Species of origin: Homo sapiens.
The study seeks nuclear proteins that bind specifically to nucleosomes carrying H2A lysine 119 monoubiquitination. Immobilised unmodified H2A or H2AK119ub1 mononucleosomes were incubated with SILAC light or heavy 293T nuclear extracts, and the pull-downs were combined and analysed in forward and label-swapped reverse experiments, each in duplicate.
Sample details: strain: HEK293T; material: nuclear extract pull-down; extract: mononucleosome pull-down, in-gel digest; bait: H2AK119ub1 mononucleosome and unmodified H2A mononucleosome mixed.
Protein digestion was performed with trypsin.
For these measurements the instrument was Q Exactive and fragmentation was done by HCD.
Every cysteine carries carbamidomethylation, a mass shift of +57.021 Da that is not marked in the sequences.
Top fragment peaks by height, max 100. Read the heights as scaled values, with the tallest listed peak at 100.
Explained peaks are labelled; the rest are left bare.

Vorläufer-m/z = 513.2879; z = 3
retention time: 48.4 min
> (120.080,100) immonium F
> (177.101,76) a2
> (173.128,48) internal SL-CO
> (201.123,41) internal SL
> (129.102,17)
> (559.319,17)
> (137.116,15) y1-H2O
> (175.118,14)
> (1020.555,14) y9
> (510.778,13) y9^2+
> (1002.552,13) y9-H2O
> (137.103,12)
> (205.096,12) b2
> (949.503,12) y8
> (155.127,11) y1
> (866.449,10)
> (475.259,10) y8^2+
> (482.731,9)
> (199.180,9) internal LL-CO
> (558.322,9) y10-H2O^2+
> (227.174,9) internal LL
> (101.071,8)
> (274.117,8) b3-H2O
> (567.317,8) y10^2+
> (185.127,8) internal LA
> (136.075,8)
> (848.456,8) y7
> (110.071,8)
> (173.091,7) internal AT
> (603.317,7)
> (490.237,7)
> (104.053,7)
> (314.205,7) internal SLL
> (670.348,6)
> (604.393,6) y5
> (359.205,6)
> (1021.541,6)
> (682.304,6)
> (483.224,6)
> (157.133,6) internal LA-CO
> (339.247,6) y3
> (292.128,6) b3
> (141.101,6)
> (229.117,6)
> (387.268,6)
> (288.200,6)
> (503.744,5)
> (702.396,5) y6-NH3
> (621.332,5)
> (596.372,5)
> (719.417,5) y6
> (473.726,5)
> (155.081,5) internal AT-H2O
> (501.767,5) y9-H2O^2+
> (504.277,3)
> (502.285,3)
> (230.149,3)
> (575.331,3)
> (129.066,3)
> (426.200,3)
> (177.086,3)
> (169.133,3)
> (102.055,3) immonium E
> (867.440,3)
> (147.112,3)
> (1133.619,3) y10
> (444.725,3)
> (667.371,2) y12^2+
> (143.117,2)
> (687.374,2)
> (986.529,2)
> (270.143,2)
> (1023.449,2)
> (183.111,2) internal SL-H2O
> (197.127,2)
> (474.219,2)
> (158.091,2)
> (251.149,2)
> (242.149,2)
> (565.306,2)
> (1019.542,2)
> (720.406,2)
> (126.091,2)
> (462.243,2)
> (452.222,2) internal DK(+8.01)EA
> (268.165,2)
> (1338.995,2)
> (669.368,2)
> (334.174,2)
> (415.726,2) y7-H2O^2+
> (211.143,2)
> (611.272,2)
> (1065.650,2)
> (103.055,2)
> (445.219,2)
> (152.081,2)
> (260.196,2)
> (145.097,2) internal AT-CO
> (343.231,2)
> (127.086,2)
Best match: GFSLLATEDK(+8.01)EALK(+8.01)
ID confidence: secure
Also possible: none
PTMs: a heavy SILAC label on K10 and a heavy SILAC label on K14 | Chemical formula: C56[13C]12H112N12[15N]4O23 | Calculated mass: 1536.8370 Da | Mass error: +3.1 ppm | Explained intensity: 63% | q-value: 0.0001 | From protein: Poly [ADP-ribose] polymerase 1 (PARP1, P09874) | Protein's organism: Homo sapiens